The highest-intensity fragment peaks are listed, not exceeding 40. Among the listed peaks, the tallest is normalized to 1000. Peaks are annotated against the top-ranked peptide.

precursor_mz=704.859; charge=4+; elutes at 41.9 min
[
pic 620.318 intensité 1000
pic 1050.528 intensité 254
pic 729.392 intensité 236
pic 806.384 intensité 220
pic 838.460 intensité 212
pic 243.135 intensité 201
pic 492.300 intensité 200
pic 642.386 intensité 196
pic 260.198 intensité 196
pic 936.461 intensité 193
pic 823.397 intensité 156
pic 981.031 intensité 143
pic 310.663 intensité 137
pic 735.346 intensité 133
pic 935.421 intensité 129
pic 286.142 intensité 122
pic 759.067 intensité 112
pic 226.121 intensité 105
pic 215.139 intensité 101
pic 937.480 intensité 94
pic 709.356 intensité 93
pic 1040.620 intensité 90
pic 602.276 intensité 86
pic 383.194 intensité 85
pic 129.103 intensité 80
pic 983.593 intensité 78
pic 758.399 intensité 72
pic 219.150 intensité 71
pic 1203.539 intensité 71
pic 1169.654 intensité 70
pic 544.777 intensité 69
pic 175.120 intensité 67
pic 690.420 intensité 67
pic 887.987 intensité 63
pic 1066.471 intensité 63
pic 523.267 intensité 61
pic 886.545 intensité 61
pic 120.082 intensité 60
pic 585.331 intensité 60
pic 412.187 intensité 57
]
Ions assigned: 260.198 is y2 +IK; 642.386 is y6; 838.460 is y15(2+); 887.987 is y16(2+) +V; 981.031 is y18(2+) +GE; 729.392 is y20(3+) +PQ; 758.399 is y21(3+) +S; 286.142 is b3 +GDL; 129.103 is y1-H2O; 383.194 is int(GEVP); 412.187 is int(PQGE)
Interpretation: GDLEESPQGEVPHDSLQDKLPVADIK (confidence 90%)
PTMs: none
Calculated monoisotopic mass: 2815.3876 Da
Backbone bonds with an ion: 8 of 25
From protein: Engulfment and cell motility protein 1 (ELMO1, Q92556)
Taxon: Homo sapiens
Measured neutral mass: 2815.407 Da
Stretches of unproven order: G1-L3, P7-Q8, G9-E10, P12-L20, P21-D24, I25-K26

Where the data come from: Organism of origin: Homo sapiens. Method used for fragmentation: HCD.